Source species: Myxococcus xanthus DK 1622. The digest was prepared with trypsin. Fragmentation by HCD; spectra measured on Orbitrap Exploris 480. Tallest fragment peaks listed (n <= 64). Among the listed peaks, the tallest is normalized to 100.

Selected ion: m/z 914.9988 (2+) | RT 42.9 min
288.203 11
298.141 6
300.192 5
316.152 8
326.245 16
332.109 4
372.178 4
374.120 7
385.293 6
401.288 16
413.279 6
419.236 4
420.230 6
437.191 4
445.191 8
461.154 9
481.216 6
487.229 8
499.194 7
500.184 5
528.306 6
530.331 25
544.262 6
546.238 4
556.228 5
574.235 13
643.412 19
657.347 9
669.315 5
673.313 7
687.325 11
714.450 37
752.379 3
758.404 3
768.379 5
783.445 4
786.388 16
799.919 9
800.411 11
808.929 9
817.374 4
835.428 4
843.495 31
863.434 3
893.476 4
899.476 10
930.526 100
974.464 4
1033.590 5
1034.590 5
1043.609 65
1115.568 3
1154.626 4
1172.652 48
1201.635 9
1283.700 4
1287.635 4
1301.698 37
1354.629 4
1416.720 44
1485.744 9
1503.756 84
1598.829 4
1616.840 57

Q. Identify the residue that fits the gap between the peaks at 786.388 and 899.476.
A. Delta = 113.088; match: leucine or isoleucine (L/I) (residue mass 113.084).

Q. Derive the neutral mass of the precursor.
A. (m/z − 1.00728) × 2 = 1827.983 Da.

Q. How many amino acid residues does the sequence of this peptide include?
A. 16 amino acid residues.

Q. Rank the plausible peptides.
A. LVLSDEELSEALELLR (99%)

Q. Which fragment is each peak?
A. 930.53: y8 | 1503.76: y13 | 1043.61: y9 | 1616.84: y14 | 1172.65: y10 | 1416.72: y12 | 1301.70: y11 | 714.45: y6 | 843.50: y7 | 530.33: y4 | 643.41: y5 | 326.25: b3 | 401.29: y3 | 786.39: b7 | 288.20: y2 | 800.41: y14-NH3^2+ | 899.48: b8 | 808.93: y14^2+ | 461.15: SDEE internal | 799.92: y14-H2O^2+ | 657.35: b6 | 1485.74: y13-H2O | 316.15: LSD internal | 445.19: LSDE internal | 374.12: DEE internal | 528.31: b5 | 298.14: LSD-H2O internal | 413.28: b4 | 300.19: VLS internal | 768.38: b7-H2O | 1283.70: y11-H2O | 1598.83: y14-H2O | 332.11: SDE internal | 372.18: EEL internal | 752.38: y13^2+

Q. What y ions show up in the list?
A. y2, y3, y4, y5, y6, y7, y8, y9, y10, y11, y12, y13 and y14.

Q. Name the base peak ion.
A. The ion observed at m/z 930.526 is y8. It represents the last 8 residues (SEALELLR), charge 1+.

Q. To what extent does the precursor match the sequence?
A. Expected m/z 914.9988; deviation 0.0 ppm.

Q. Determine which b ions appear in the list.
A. b3, b4, b5, b6, b7 and b8.